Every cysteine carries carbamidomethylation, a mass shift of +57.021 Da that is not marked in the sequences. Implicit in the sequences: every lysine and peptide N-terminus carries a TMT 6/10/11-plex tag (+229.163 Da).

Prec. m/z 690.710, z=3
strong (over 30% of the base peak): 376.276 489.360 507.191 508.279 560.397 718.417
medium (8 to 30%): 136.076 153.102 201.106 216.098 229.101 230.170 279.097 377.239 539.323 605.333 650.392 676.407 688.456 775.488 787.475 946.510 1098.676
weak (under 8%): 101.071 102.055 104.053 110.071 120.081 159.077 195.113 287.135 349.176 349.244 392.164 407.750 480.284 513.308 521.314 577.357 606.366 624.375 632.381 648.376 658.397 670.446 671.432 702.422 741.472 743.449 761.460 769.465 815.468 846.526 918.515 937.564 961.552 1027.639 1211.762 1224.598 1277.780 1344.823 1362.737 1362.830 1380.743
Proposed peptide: FMPIPMYDASQALK
Posterior probability: 99%
Mods: only the fixed ones | Monoisotopic mass: 2069.1095 Da | Matched intensity: 76% | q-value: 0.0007 | Protein match: F-actin-uncapping protein LRRC16A (CARMIL1, Q5VZK9) | Organism: Homo sapiens | Stretches of unproven order: none
Annotation: 101.07 [immonium Q], 104.05 [immonium M], 120.08 [immonium F], 136.08 [immonium Y], 159.08 [AS internal], 201.11 [MP-CO internal], 216.10 [SQ internal], 229.10 [MP internal], 230.17 [tag ion], 279.10 [YD internal], 287.14 [ASQ internal], 349.24 [a1], 376.28 [y1], 377.24 [b1], 392.16 [PMY internal], 480.28 [a2], 489.36 [y2], 507.19 [PMYD internal], 508.28 [b2], 560.40 [y3], 605.33 [b3], 670.45 [y4-H2O], 671.43 [y4-NH3], 688.46 [y4], 718.42 [b4], 775.49 [y5], 787.48 [a5], 815.47 [b5], 846.53 [y6], 918.52 [a6], 946.51 [b6], 961.55 [y7], 1224.60 [b8]

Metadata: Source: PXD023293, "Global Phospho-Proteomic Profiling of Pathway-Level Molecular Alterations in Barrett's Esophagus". The sample analysed here came from Homo sapiens. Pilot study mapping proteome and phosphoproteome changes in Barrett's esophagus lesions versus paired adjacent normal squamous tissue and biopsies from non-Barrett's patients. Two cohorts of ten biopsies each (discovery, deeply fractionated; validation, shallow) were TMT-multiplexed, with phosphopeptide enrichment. Sample conditions: material: esophageal biopsy; multiplexed: Barrett's esophagus, paired adjacent normal and non-Barrett's control biopsies. The peptides come from proteins digested with trypsin. The mass spectrometer used for acquisition was Q Exactive HF-X. Multiply charged fragments may be listed at their singly charged m/z, since the data were charge-deconvoluted.